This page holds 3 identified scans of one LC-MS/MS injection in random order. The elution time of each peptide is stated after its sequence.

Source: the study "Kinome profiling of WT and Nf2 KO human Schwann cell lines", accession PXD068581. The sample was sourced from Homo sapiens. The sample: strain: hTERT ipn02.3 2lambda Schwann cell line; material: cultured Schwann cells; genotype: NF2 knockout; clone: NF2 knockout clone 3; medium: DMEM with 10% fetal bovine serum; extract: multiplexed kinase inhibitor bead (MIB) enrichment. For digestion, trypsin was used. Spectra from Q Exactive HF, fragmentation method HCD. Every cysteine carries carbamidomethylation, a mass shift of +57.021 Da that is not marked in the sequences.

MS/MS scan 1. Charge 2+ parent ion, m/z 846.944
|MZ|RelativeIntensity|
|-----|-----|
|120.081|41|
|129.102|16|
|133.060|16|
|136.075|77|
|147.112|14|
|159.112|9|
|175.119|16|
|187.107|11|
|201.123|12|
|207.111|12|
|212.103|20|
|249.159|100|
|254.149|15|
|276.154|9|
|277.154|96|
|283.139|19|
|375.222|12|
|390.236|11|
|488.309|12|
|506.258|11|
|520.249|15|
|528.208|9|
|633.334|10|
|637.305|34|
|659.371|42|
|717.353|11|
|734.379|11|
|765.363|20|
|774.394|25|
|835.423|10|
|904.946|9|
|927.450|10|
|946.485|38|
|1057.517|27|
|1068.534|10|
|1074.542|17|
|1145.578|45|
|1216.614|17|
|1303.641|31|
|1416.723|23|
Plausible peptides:
1) YILSAAQTADGGGLVEK | 99%
Peak identities:
129.10 → y1-H2O
136.08 → immonium Y
147.11 → y1
201.12 → internal-LS
249.16 → a2
276.15 → y2
277.15 → b2
375.22 → y3
390.24 → b3
488.31 → y4
659.37 → y7
774.39 → y8
946.49 → y10
1057.52 → y11-NH3
1074.54 → y11
1145.58 → y12
1216.61 → y13
1303.64 → y14
1416.72 → y15
Recorded at 72.6 min

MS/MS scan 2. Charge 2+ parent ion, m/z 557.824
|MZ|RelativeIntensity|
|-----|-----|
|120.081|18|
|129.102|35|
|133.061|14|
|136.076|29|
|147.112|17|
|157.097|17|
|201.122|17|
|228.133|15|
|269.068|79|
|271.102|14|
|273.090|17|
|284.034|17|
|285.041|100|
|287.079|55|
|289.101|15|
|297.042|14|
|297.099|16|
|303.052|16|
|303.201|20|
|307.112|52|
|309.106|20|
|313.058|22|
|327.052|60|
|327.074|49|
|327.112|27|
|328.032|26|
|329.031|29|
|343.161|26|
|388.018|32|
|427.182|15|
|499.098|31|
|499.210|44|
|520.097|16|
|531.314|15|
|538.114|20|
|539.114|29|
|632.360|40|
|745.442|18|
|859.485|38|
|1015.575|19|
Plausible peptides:
1) VGVNLTLDGVK | 99%
Peak identities:
129.10 → a2
147.11 → y1
157.10 → b2
303.20 → y3
531.31 → y5
632.36 → y6
745.44 → y7
859.49 → y8
1015.58 → y10
Recorded at 72.0 min

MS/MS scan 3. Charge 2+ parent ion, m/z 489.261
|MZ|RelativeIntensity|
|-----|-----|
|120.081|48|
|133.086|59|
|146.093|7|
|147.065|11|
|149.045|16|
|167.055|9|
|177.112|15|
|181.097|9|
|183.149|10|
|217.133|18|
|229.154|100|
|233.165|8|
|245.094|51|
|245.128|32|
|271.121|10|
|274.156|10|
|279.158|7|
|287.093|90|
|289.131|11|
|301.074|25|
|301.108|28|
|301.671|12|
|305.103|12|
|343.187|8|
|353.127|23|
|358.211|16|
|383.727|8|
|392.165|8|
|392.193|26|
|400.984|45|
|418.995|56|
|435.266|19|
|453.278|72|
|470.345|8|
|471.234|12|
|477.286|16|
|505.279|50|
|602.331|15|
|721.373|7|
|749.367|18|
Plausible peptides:
1) FPFIPM(ox)PL | 98%
Peak identities:
120.08 → immonium F
217.13 → a2
229.15 → y2
245.13 → b2
358.21 → internal-PFI
392.19 → b3
477.29 → a4
505.28 → b4
602.33 → b5
721.37 → a6
749.37 → b6
Recorded at 119.0 min